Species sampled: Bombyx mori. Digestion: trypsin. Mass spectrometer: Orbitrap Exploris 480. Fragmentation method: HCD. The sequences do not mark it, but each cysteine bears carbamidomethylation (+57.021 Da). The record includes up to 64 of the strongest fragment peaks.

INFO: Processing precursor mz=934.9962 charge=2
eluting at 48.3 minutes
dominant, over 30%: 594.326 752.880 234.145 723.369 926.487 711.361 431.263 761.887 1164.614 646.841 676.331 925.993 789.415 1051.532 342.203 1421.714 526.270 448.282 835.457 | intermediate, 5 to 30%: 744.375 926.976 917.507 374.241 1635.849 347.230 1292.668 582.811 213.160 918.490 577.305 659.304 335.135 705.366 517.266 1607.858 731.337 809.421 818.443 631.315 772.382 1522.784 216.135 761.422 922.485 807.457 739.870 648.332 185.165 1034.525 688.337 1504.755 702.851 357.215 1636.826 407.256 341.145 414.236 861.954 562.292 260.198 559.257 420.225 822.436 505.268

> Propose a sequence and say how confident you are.
RLHTNNVSELQETISK
P(correct): 99%

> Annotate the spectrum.
216.14: y2-H2O, 234.15: y2, 347.23: y3, 407.26: b3, 448.28: y4, 517.27: b9-H2O 2+, 526.27: b9 2+, 582.81: b10 2+, 646.84: b11 2+, 702.85: b12-NH3 2+, 711.36: b12 2+, 723.37: y13-NH3 2+, 752.88: b13-H2O 2+, 761.89: b13 2+, 807.46: a7, 809.42: b14-H2O 2+, 835.46: b7, 922.49: b8, 925.99: prec-H2O 2+, 926.49: prec-NH3 2+, 1051.53: b9, 1164.61: b10, 1292.67: b11, 1421.71: b12, 1504.76: b13-H2O, 1607.86: a14, 1635.85: b14

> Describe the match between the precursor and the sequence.
The theoretical value, m/z 934.9949, yields a relative error of +1.4 ppm.

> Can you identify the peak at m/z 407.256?
The signal at m/z 407.256 corresponds to b3, namely the first 3 residues (RLH), charge 1+.

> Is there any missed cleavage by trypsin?
No cut occurred after R1, so the count is 1.

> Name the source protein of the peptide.
30K protein 24 (101735775, H9B457), residues 42 to 57.